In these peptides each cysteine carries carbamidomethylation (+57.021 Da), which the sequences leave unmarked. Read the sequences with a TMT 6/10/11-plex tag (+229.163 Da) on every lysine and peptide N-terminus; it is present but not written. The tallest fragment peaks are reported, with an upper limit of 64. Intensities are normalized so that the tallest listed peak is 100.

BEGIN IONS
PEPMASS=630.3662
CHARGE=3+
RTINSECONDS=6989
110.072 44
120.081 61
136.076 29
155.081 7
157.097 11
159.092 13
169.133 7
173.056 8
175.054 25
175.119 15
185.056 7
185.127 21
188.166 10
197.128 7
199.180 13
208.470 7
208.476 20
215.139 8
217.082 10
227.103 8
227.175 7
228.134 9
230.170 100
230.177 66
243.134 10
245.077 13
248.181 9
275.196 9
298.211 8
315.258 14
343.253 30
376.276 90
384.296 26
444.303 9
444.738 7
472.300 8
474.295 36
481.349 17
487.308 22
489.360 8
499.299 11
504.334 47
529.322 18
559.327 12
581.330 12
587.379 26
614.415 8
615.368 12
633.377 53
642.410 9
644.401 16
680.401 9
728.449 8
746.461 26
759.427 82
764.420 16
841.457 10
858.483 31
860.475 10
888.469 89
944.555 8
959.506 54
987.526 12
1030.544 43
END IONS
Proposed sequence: IMLGDEAALLEQK
Conf.: 99%
Calculated monoisotopic mass: 1888.0745 Da | Backbone bonds with an ion: 12 of 12 | Protein: Nuclear pore complex protein Nup85 (NUP85, Q9BW27) | Observed mass: 1888.077 Da
Fragment annotation:
- int. GD, 173.056
- int. AL, 185.127
- int. LL-CO, 199.180
- int. LE-CO, 215.139
- int. DE-CO, 217.082
- int. LL, 227.175
- cleaved tag, 230.170
- int. LE, 243.134
- int. DE, 245.077
- int. ALL, 298.211
- a1, 315.258
- b1, 343.253
- y1, 376.276
- b2, 474.295
- y2-NH3, 487.308
- y2, 504.334
- b3, 587.379
- y3-H2O, 615.368
- y3, 633.377
- b4, 644.401
- y4-H2O, 728.449
- y4, 746.461
- b5, 759.427
- a6, 860.475
- b6, 888.469
- b7, 959.506
- b8, 1030.544

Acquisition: Sample from Homo sapiens. Sample details: run type: fraction series; material: cells; fraction: 5. Enzymatic digestion was performed using trypsin. Data were collected with HCD fragmentation on Q Exactive HF.